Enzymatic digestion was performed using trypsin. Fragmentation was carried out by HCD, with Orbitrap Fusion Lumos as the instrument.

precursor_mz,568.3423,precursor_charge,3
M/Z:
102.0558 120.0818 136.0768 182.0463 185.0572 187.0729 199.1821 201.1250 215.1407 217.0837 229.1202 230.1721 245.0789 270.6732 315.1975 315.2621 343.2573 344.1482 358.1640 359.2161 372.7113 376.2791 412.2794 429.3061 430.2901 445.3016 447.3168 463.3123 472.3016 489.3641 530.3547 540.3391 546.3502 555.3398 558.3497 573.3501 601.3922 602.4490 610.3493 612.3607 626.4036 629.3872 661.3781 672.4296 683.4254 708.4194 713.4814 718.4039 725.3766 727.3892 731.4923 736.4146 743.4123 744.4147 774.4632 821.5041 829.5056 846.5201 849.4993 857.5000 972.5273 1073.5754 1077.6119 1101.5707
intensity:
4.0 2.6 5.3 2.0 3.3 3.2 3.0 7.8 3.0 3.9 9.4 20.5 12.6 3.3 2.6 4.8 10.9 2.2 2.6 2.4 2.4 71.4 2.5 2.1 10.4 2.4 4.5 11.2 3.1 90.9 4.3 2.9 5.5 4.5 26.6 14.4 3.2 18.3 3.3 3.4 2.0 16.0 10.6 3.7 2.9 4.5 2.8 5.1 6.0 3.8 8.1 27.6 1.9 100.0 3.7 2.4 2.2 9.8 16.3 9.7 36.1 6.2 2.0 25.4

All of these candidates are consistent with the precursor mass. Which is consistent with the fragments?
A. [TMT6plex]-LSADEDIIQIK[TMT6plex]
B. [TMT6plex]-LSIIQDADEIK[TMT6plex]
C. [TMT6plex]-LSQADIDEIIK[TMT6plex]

[TMT6plex]-LSQADIDEIIK[TMT6plex] (C). b and y ion matches: 4 for A, 4 for B and 13 for C.

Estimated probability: 99%
Marked peaks:
y1	376.2791
y2	489.3641
y3	602.4490
y4	731.4923
y5	846.5201
b1	343.2573
b2	430.2901
b3	558.3497
b4	629.3872
b5	744.4147
b6	857.5000
b7	972.5273
b8	1101.5707
y4-H2O	713.4814
b2-H2O	412.2794
b3-H2O	540.3391
b4-NH3	612.3607
b5-NH3	727.3892
a1	315.2621
a3	530.3547
a4	601.3922
a6	829.5056
a8	1073.5754
internal-AD	187.0729
internal-DI-CO	201.1250
internal-DE-CO	217.0837
internal-DI	229.1202
internal-DE	245.0789
internal-DID	344.1482
internal-IDE	358.1640
immonium E	102.0558
intact tag	230.1721